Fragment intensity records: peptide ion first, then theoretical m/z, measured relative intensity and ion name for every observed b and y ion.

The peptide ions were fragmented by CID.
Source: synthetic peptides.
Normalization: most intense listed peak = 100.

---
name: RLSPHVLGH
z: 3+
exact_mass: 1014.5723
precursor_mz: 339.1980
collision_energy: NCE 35
peaks:
  - [156.077, 34, "y1"]
  - [163.595, 1, "y3^2"]
  - [179.116, 1, "b3^2"]
  - [213.098, 20, "y2"]
  - [213.129, 20, "y4^2"]
  - [270.192, 5, "b2"]
  - [296.172, 100, "b5^2"]
  - [326.182, 39, "y3"]
  - [330.185, 19, "y6^2"]
  - [345.706, 11, "b6^2"]
  - [357.224, 14, "b3"]
  - [373.701, 1, "y7^2"]
  - [402.248, 10, "b7^2"]
  - [425.251, 66, "y4"]
  - [430.759, 30, "b8^2"]
  - [454.277, 13, "b4"]
  - [562.310, 4, "y5"]
  - [591.336, 15, "b5"]
  - [659.362, 1, "y6"]
  - [690.405, 1, "b6"]
  - [746.394, 1, "y7"]
  - [860.510, 1, "b8"]

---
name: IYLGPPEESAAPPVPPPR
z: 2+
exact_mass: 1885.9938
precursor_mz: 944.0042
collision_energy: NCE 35
peaks:
  - [272.172, 1, "y2"]
  - [277.155, 1, "b2"]
  - [369.224, 2, "y3"]
  - [390.239, 1, "b3"]
  - [447.260, 1, "b4"]
  - [451.266, 1, "y9^2"]
  - [466.277, 77, "y4"]
  - [544.313, 1, "b5"]
  - [559.304, 1, "y11^2"]
  - [565.346, 1, "y5"]
  - [641.366, 1, "b6"]
  - [662.398, 3, "y6"]
  - [672.351, 1, "y13^2"]
  - [720.878, 39, "y14^2"]
  - [749.388, 23, "y15^2"]
  - [759.451, 100, "y7"]
  - [770.408, 3, "b7"]
  - [805.930, 30, "y16^2"]
  - [830.488, 12, "y8"]
  - [887.462, 3, "y17^2"]
  - [899.451, 6, "b8"]
  - [901.525, 6, "y9"]
  - [986.483, 2, "b9"]
  - [988.557, 9, "y10"]
  - [1057.520, 6, "b10"]
  - [1117.600, 6, "y11"]
  - [1128.557, 60, "b11"]
  - [1225.610, 2, "b12"]
  - [1246.643, 1, "y12"]
  - [1322.663, 1, "b13"]
  - [1343.695, 6, "y13"]
  - [1421.731, 56, "b14"]
  - [1440.748, 9, "y14"]
  - [1497.770, 6, "y15"]
  - [1518.784, 2, "b15"]
  - [1610.854, 1, "y16"]
  - [1615.837, 1, "b16"]
  - [1712.889, 1, "b17"]

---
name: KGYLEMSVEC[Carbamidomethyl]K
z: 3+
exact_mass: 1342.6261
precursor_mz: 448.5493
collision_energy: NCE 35
peaks:
  - [147.113, 3, "y1"]
  - [175.097, 3, "b3^2"]
  - [186.124, 1, "b2"]
  - [218.597, 1, "y3^2"]
  - [268.131, 19, "y4^2"]
  - [296.160, 9, "b5^2"]
  - [307.143, 7, "y2"]
  - [311.647, 40, "y5^2"]
  - [349.187, 2, "b3"]
  - [361.681, 15, "b6^2"]
  - [377.167, 44, "y6^2"]
  - [405.197, 54, "b7^2"]
  - [436.186, 100, "y3"]
  - [454.731, 12, "b8^2"]
  - [462.271, 14, "b4"]
  - [498.230, 2, "y8^2"]
  - [519.252, 7, "b9^2"]
  - [535.254, 41, "y4"]
  - [579.762, 1, "y9^2"]
  - [591.314, 71, "b5"]
  - [599.268, 16, "b10^2"]
  - [608.273, 4, "y10^2"]
  - [622.286, 49, "y5"]
  - [722.354, 30, "b6"]
  - [753.327, 11, "y6"]
  - [809.386, 16, "b7"]
  - [882.370, 1, "y7"]
  - [908.455, 2, "b8"]
  - [1037.497, 1, "b9"]

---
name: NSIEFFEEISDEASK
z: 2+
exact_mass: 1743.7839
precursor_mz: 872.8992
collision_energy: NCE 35
peaks:
  - [305.182, 8, "y3"]
  - [315.166, 14, "b3"]
  - [375.187, 1, "y7^2"]
  - [434.225, 14, "y4"]
  - [444.209, 17, "b4"]
  - [504.230, 1, "y9^2"]
  - [549.251, 46, "y5"]
  - [577.764, 1, "y10^2"]
  - [591.277, 12, "b5"]
  - [636.284, 100, "y6"]
  - [651.298, 2, "y11^2"]
  - [715.820, 1, "y12^2"]
  - [738.346, 16, "b6"]
  - [749.368, 37, "y7"]
  - [772.362, 22, "y13^2"]
  - [815.878, 5, "y14^2"]
  - [867.388, 1, "b7"]
  - [878.410, 14, "y8"]
  - [996.431, 17, "b8"]
  - [1007.453, 65, "y9"]
  - [1109.515, 41, "b9"]
  - [1154.521, 70, "y10"]
  - [1196.547, 29, "b10"]
  - [1301.590, 64, "y11"]
  - [1311.574, 10, "b11"]
  - [1430.632, 60, "y12"]
  - [1440.617, 9, "b12"]
  - [1511.654, 12, "b13"]
  - [1543.716, 7, "y13"]
  - [1598.686, 7, "b14"]
  - [1630.748, 1, "y14"]

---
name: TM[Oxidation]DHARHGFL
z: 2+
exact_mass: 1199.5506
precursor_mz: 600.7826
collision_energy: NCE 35
peaks:
  - [249.090, 7, "b2"]
  - [279.170, 2, "y2"]
  - [315.180, 1, "y5^2"]
  - [336.192, 2, "y3"]
  - [364.117, 16, "b3"]
  - [419.228, 86, "y7^2"]
  - [433.190, 13, "b7^2"]
  - [461.701, 24, "b8^2"]
  - [473.251, 39, "y4"]
  - [476.741, 34, "y8^2"]
  - [501.176, 15, "b4"]
  - [535.235, 100, "b9^2"]
  - [550.259, 9, "y9^2"]
  - [572.213, 20, "b5"]
  - [629.352, 20, "y5"]
  - [700.389, 33, "y6"]
  - [728.314, 33, "b6"]
  - [837.448, 51, "y7"]
  - [865.373, 10, "b7"]
  - [952.475, 20, "y8"]

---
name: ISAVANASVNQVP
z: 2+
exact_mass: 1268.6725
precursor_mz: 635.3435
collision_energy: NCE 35
peaks:
  - [201.123, 1, "b2"]
  - [215.139, 2, "y2"]
  - [272.160, 1, "b3"]
  - [343.198, 4, "y3"]
  - [371.229, 6, "b4"]
  - [442.266, 6, "b5"]
  - [457.241, 7, "y4"]
  - [556.309, 17, "y5"]
  - [643.341, 3, "y6"]
  - [714.378, 8, "y7"]
  - [813.446, 13, "b9"]
  - [828.421, 7, "y8"]
  - [899.458, 8, "y9"]
  - [927.489, 1, "b10"]
  - [998.527, 1, "y10"]
  - [1055.548, 28, "b11"]
  - [1069.564, 1, "y11"]
  - [1154.616, 100, "b12"]
  - [1156.596, 3, "y12"]

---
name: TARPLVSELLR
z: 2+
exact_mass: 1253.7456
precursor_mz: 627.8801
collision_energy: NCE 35
peaks:
  - [175.119, 1, "y1"]
  - [270.169, 1, "b5^2"]
  - [288.203, 2, "y2"]
  - [309.184, 1, "y5^2"]
  - [319.703, 1, "b6^2"]
  - [329.193, 19, "b3"]
  - [363.219, 1, "b7^2"]
  - [401.287, 21, "y3"]
  - [415.261, 1, "y7^2"]
  - [426.246, 1, "b4"]
  - [427.740, 2, "b8^2"]
  - [463.787, 5, "y8^2"]
  - [484.282, 4, "b9^2"]
  - [530.330, 3, "y4"]
  - [539.330, 3, "b5"]
  - [540.824, 2, "b10^2"]
  - [577.356, 5, "y10^2"]
  - [617.362, 8, "y5"]
  - [638.398, 4, "b6"]
  - [716.430, 9, "y6"]
  - [725.430, 2, "b7"]
  - [829.514, 3, "y7"]
  - [854.473, 34, "b8"]
  - [926.567, 100, "y8"]
  - [967.557, 18, "b9"]
  - [1080.641, 23, "b10"]
  - [1082.668, 1, "y9"]
  - [1153.705, 1, "y10"]

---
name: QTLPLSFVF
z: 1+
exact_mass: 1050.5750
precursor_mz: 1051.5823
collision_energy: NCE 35
peaks:
  - [343.198, 2, "b3"]
  - [412.223, 2, "y3"]
  - [440.250, 2, "b4"]
  - [499.255, 1, "y4"]
  - [553.334, 3, "b5"]
  - [640.366, 11, "b6"]
  - [709.392, 82, "y6"]
  - [787.435, 22, "b7"]
  - [822.476, 21, "y7"]
  - [886.503, 100, "b8"]